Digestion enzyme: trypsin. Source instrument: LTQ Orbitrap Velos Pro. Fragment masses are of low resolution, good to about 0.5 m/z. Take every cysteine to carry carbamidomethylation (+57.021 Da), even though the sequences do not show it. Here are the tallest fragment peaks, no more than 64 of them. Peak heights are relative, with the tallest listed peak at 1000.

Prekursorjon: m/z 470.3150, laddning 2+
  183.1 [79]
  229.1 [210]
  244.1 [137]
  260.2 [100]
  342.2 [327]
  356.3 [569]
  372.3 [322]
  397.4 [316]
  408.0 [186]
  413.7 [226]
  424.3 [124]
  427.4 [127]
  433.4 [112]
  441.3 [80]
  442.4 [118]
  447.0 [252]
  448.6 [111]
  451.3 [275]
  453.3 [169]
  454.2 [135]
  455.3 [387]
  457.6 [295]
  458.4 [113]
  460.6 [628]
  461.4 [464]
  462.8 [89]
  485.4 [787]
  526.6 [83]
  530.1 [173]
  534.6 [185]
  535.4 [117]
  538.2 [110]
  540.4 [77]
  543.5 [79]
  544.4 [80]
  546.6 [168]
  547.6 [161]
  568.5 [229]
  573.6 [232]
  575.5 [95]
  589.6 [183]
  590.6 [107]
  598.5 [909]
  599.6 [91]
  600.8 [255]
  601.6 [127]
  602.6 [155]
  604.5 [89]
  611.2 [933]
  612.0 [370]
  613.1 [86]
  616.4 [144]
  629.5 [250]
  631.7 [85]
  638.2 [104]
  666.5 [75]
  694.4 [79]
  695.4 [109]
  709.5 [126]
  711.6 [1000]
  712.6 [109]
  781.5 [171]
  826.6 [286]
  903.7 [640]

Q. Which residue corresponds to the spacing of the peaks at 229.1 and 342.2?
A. The gap comes to 113.1. The residue that fits is leucine or isoleucine (L/I), residue mass 113.1.

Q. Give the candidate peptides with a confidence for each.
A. IDILIKPK
Confidence: very high

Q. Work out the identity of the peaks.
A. 229.1 b2, 244.1 y2, 342.2 b3, 356.3 y6++, 372.3 y3, 397.4 b7++, 427.4 a4, 455.3 b4, 485.4 y4, 540.4 a5, 568.5 b5, 598.5 y5, 599.6 y5 isotope, 694.4 y6-NH3, 711.6 y6, 712.6 y6 isotope, 826.6 y7

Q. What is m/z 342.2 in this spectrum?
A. You are looking at b3 at m/z 342.2, which corresponds to the first 3 residues (IDI), charge 1+.

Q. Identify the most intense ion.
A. You are looking at y6 at m/z 711.6, which corresponds to the last 6 residues (ILIKPK), charge 1+.

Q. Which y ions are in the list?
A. y2, y3, y4, y5, y6 and y7.